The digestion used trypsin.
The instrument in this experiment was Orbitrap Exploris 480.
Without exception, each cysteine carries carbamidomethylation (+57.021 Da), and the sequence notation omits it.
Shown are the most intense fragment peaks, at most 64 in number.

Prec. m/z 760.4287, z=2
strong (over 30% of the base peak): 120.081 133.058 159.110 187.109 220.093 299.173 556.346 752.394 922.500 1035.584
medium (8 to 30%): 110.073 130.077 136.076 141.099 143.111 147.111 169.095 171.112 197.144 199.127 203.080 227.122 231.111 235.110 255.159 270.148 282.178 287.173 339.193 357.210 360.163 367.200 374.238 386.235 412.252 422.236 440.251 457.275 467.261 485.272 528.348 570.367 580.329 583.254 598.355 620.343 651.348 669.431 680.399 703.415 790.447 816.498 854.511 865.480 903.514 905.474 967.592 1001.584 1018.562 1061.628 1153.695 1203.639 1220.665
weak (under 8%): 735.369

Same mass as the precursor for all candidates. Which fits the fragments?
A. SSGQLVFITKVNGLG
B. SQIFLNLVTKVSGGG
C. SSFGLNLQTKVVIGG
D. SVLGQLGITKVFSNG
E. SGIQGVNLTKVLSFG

D, SVLGQLGITKVFSNG. Matched b and y ions stand at 0 for A, 0 for B, 0 for C, 10 for D and 0 for E.

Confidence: 0.99
Peak identities: Imm-F (120.081) | a2 (159.110) | b2-H2O (169.095) | internal LG (171.112) | b2 (187.109) | internal FS (235.110) | b3-H2O (282.178) | internal LGQ (299.173) | b4 (357.210) | a5 (457.275) | b5-H2O (467.261) | b5 (485.272) | b6 (598.355) | y6 (651.348) | y7-NH3 (735.369) | y7 (752.394) | y8 (865.480) | y9-NH3 (905.474) | y9 (922.500) | y10-NH3 (1018.562) | y10 (1035.584) | y12-NH3 (1203.639) | y12 (1220.665)